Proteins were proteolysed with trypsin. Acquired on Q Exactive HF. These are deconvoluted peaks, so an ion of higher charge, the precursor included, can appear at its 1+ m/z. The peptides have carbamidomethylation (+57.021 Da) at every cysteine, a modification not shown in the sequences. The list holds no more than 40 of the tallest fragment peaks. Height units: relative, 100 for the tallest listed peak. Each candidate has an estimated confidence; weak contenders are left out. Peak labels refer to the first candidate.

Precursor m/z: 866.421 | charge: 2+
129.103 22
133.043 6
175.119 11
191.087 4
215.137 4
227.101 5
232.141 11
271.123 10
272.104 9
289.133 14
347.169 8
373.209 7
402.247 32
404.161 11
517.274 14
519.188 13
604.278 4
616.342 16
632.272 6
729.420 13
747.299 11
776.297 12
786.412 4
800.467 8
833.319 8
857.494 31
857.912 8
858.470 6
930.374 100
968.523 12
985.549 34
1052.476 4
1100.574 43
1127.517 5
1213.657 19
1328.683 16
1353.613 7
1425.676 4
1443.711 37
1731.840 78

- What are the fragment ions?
  y1 (175.12), y2 (232.14), y4 (402.25), y5 (517.27), y6 (616.34), y7 (729.42), y8 (800.47), y9 (857.49), y10 (985.55), y11 (1100.57), y12 (1213.66), y13 (1328.68), y14 (1443.71), y15²⁺ (786.41), b2 (289.13), b3 (404.16), b4 (519.19), b5 (632.27), b6 (747.30), y10-NH3 (968.52), b2-H2O (271.12), b2-NH3 (272.10), a1 (133.04), a5 (604.28), precursor-NH3²⁺ (857.91), precursor (1731.84)

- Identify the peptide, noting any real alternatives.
  CKDDLDQGAIVDAVGR (confidence 99%)

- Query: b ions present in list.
  b2, b3, b4, b5 and b6.

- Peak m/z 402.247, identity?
  At m/z 402.247 the ion is y4, which denotes the last 4 residues (AVGR), charge 1+.

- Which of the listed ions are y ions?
  y1, y2, y4, y5, y6, y7, y8, y9, y10, y11, y12, y13, y14 and y15.

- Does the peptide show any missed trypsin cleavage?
  1 altogether: after K2.